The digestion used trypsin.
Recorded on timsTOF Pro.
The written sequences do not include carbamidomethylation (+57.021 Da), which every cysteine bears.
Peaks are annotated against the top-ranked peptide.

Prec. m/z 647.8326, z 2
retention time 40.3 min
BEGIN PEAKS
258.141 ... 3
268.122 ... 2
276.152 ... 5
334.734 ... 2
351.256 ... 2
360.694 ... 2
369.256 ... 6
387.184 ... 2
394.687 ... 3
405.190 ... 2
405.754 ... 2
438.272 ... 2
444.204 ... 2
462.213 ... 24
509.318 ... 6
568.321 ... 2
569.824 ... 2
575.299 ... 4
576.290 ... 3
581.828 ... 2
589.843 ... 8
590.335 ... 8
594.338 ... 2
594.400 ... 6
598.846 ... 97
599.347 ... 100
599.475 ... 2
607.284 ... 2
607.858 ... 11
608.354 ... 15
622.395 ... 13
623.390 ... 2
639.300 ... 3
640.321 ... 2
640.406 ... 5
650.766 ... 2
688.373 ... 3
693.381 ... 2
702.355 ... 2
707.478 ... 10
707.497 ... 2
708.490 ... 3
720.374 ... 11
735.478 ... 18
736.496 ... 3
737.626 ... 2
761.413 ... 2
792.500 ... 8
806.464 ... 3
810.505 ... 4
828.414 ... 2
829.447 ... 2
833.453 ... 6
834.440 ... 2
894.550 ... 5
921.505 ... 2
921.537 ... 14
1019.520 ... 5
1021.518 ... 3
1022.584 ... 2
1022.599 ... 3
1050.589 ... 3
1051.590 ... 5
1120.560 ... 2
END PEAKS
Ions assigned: 276.152: y2 +EK, 405.190: y3 +E, 462.213: y4 +G, 575.299: y5 +I, 688.373: y6 +L, 369.256: b3 +RLV, 607.284: b5 +S(ph)A, 720.374: b6 +L, 360.694: b6^2, 833.453: b7 +I, 1019.520: b9 +GE, 258.141: y2-H2O, 387.184: y3-H2O, 444.204: y4-H2O, 1120.560: y10-H2O, 438.272: b4-H3PO4, 509.318: b5-H3PO4, 622.395: b6-H3PO4, 702.355: b6-H2O, 735.478: b7-H3PO4, 792.500: b8-H3PO4, 921.537: b9-H3PO4, 1050.589: b10-H3PO4, 598.846: precursor-H3PO4^2, 599.347: precursor-H3PO4^2 iso1
Putative IDs:
* RLVS(ph)ALIGEEK - 98%
Explained intensity: 70%; Bond coverage: 6 of 10; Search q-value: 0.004; Measured neutral mass: 1293.651 Da